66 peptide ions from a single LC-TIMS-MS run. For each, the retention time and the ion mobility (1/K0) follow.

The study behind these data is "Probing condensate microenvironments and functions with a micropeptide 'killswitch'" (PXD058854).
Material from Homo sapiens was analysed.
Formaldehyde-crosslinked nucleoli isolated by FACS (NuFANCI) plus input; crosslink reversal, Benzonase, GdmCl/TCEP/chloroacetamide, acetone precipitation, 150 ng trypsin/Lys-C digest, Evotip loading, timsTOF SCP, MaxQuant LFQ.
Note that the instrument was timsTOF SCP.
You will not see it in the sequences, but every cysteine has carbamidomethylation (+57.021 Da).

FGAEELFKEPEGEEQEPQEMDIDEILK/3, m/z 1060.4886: 51.9 min, 1/K0 1.099
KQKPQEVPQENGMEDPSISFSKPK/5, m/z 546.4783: 25.8 min, 1/K0 0.886
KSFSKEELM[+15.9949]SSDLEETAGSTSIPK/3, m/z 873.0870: 33.3 min, 1/K0 1.025
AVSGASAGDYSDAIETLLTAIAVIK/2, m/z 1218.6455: 64.5 min, 1/K0 1.390
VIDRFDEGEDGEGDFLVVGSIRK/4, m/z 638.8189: 40.2 min, 1/K0 0.896
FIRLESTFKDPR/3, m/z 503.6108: 29.6 min, 1/K0 0.844
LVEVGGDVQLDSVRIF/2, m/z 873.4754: 51.8 min, 1/K0 1.094
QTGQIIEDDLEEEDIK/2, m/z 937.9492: 36.3 min, 1/K0 1.150
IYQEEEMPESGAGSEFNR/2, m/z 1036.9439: 27.9 min, 1/K0 1.166
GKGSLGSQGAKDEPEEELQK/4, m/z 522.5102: 15.6 min, 1/K0 0.819
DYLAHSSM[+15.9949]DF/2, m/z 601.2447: 27.9 min, 1/K0 0.892
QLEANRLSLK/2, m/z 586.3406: 22.4 min, 1/K0 0.908
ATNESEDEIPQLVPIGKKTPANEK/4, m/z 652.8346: 33.9 min, 1/K0 0.896
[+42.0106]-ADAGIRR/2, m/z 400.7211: 12.8 min, 1/K0 0.736
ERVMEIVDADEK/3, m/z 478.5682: 25.5 min, 1/K0 0.799
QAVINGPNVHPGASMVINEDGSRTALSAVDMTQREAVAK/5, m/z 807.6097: 39.5 min, 1/K0 1.046
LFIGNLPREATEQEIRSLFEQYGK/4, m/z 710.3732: 54.2 min, 1/K0 0.933
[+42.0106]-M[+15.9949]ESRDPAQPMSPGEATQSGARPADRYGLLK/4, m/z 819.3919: 29.8 min, 1/K0 1.013
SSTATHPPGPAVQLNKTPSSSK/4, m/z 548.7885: 18.1 min, 1/K0 0.873
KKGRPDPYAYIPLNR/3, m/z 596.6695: 28.3 min, 1/K0 0.817
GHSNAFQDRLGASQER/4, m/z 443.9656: 16.6 min, 1/K0 0.740
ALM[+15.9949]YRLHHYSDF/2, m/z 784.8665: 26.4 min, 1/K0 1.053
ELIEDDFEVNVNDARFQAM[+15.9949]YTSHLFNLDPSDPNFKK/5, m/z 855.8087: 52.5 min, 1/K0 1.029
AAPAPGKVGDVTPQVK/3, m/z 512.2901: 21.0 min, 1/K0 0.823
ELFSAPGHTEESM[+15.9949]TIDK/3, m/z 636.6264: 26.4 min, 1/K0 0.828
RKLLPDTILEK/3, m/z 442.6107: 30.0 min, 1/K0 0.791
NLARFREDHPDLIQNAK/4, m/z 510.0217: 24.6 min, 1/K0 0.831
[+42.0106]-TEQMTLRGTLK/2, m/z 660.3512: 29.9 min, 1/K0 0.971
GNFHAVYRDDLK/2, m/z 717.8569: 18.9 min, 1/K0 1.002
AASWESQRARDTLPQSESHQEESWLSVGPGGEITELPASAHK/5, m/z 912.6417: 39.3 min, 1/K0 1.085
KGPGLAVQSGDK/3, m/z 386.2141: 13.5 min, 1/K0 0.700
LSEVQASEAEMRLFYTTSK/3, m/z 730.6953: 41.6 min, 1/K0 0.954
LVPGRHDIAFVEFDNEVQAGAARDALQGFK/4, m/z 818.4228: 45.5 min, 1/K0 1.016
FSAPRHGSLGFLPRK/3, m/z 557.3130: 25.8 min, 1/K0 0.869
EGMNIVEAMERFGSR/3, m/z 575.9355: 48.1 min, 1/K0 0.851
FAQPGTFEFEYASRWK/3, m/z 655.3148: 41.6 min, 1/K0 0.890
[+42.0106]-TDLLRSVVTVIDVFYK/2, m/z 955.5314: 65.4 min, 1/K0 1.217
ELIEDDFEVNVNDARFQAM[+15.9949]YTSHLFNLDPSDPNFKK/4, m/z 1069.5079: 52.5 min, 1/K0 1.191
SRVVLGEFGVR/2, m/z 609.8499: 31.8 min, 1/K0 0.924
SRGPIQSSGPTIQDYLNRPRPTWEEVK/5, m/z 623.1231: 37.2 min, 1/K0 0.929
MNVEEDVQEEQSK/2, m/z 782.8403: 20.3 min, 1/K0 0.990
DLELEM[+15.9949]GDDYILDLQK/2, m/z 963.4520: 48.2 min, 1/K0 1.155
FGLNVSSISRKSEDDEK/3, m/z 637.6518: 27.4 min, 1/K0 0.911
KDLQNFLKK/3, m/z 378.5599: 20.4 min, 1/K0 0.675
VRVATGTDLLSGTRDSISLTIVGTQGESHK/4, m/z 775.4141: 41.7 min, 1/K0 1.036
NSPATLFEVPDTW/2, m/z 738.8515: 57.5 min, 1/K0 0.980
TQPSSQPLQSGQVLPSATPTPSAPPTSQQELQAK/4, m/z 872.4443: 36.1 min, 1/K0 1.023
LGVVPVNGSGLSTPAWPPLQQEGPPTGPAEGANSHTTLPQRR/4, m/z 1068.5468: 46.1 min, 1/K0 1.029
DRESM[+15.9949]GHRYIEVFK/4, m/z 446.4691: 21.8 min, 1/K0 0.757
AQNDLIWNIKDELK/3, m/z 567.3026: 43.0 min, 1/K0 0.867
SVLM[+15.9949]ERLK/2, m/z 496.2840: 17.8 min, 1/K0 0.845
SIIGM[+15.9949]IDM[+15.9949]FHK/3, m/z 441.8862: 35.4 min, 1/K0 0.718
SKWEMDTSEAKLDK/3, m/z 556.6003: 22.3 min, 1/K0 0.830
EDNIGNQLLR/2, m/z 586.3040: 29.5 min, 1/K0 0.883
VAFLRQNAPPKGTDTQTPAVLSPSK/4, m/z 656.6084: 30.6 min, 1/K0 0.936
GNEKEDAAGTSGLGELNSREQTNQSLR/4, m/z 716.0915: 23.1 min, 1/K0 0.950
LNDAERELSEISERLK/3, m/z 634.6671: 40.0 min, 1/K0 0.909
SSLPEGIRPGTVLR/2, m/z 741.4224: 31.8 min, 1/K0 1.037
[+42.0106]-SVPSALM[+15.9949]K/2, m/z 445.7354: 26.1 min, 1/K0 0.786
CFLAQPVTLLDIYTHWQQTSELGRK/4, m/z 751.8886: 60.1 min, 1/K0 0.965
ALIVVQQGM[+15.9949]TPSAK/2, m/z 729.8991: 27.6 min, 1/K0 1.009
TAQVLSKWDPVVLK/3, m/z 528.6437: 40.5 min, 1/K0 0.835
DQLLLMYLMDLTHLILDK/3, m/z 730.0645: 65.3 min, 1/K0 0.989
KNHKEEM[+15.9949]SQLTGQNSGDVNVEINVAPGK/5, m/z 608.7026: 26.0 min, 1/K0 0.881
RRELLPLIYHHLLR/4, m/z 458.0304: 36.8 min, 1/K0 0.779
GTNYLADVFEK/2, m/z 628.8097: 41.9 min, 1/K0 0.937